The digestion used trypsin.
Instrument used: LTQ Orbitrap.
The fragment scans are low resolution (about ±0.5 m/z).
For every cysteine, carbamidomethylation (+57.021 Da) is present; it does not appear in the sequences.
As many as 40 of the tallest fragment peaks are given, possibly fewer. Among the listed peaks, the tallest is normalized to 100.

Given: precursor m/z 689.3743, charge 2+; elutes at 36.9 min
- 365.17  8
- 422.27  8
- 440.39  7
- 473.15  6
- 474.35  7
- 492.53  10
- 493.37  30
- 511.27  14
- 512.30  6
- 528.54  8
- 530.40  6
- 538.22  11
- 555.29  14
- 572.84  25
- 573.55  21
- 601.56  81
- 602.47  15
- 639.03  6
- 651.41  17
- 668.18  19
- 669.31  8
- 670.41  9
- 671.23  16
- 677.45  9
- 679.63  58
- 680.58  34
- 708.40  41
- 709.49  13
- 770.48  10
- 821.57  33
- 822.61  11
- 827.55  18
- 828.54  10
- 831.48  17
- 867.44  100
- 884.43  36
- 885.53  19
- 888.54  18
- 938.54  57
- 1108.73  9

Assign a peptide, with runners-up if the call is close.
TPAGLAPTNLSSSR[+6.0201], 99%

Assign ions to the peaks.
- 422.27: b5-H2O
- 440.39: b5
- 493.37: b6-H2O
- 511.27: b6
- 512.30: b6 isotope
- 538.22: y5-NH3
- 555.29: y5
- 639.03: y13 2+
- 651.41: y6-H2O
- 770.48: y7
- 867.44: y8
- 938.54: y9
- 1108.73: y11

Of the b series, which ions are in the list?
b5 and b6.

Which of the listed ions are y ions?
y5, y7, y8, y9, y11 and y13.

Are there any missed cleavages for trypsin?
No missed sites.